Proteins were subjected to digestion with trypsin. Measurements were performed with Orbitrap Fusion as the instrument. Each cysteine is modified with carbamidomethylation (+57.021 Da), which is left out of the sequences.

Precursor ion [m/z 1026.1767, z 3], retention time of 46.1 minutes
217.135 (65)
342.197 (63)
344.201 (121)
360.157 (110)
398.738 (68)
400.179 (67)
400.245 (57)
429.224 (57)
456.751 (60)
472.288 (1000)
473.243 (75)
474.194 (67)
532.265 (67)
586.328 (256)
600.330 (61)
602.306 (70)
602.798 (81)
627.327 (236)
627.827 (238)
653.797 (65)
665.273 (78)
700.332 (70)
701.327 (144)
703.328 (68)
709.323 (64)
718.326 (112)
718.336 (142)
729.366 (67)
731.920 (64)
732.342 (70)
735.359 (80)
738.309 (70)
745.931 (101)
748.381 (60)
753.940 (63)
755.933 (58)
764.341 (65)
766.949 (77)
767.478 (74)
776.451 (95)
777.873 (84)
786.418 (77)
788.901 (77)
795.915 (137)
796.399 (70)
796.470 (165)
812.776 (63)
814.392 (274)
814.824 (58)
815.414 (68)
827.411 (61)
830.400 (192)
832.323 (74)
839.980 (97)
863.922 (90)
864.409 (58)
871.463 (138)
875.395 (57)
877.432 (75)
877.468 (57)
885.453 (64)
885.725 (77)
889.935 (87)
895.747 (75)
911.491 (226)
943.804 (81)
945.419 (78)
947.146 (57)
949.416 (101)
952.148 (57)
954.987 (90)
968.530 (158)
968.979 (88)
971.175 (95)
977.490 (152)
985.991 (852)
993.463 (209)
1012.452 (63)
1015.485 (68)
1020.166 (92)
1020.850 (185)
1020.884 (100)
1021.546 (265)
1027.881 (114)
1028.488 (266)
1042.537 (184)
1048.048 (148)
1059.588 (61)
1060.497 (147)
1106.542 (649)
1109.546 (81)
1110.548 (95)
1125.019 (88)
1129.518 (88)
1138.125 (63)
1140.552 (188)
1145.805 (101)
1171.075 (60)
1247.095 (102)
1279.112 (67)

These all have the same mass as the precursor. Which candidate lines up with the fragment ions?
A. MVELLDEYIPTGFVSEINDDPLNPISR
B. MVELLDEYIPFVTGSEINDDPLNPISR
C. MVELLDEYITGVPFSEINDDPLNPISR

B.

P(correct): 0.99
Peak annotations: b3 360.157, y7(2+) 398.738, y4 472.288, b4 473.243, b5 586.328, y11(2+) 627.327, y11(2+) iso1 627.827, y13(2+) 735.359, y7 796.470, y15(2+) 814.392, b7 830.400, y16(2+) 863.922, y8 911.491, y18-NH3(2+) 977.490, y18(2+) 985.991, b8 993.463, p-H2O(3+) 1020.166, y19(2+) 1042.537, b9 1106.542, y10 1140.552